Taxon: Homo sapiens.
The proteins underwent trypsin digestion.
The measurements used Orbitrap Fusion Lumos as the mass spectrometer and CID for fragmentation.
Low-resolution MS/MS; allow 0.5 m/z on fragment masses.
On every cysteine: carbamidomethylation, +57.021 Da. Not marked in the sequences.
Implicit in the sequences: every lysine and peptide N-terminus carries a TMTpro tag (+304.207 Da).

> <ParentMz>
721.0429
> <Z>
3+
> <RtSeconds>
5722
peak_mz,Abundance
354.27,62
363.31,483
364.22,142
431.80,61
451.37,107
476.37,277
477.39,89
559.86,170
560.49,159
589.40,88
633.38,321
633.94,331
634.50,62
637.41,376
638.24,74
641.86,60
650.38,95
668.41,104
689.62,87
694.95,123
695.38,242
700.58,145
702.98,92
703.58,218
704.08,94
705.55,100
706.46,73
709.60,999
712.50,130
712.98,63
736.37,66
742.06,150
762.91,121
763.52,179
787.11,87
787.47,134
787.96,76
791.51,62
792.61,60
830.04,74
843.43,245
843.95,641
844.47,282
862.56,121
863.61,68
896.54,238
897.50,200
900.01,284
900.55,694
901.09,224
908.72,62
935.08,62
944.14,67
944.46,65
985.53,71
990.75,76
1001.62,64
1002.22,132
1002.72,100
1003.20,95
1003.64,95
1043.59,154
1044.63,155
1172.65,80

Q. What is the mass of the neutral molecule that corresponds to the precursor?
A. By the relation M = (m/z − 1.00728) × 3, M is 2160.107 Da.

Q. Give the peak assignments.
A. y3 = 363.31; y4 = 476.37; y5 = 589.40; y6 = 736.37; y7 = 896.54; y8 = 1043.59; y10^2+ = 650.38; y13^2+ = 762.91; b3 = 637.41; b5 = 791.51; b6 = 862.56; b8^2+ = 559.86; b9^2+ = 633.38; b11^2+ = 787.11; b12^2+ = 843.43; b13^2+ = 900.01; y12-H2O^2+ = 705.55; b6-H2O = 844.47; y3 isotope = 364.22; y4 isotope = 477.39; b3 isotope = 638.24; b6 isotope = 863.61

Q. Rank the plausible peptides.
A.
1. FNAPGAQQFCFLLSTR	0.99

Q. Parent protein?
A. Chromodomain-helicase-DNA-binding protein 5 (CHD5, Q8TDI0), residues 1086 to 1101 (not unique: other genes encoding it, 2).

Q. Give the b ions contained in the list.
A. b3, b5, b6, b8, b9, b11, b12 and b13.

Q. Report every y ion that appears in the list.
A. y3, y4, y5, y6, y7, y8, y10 and y13.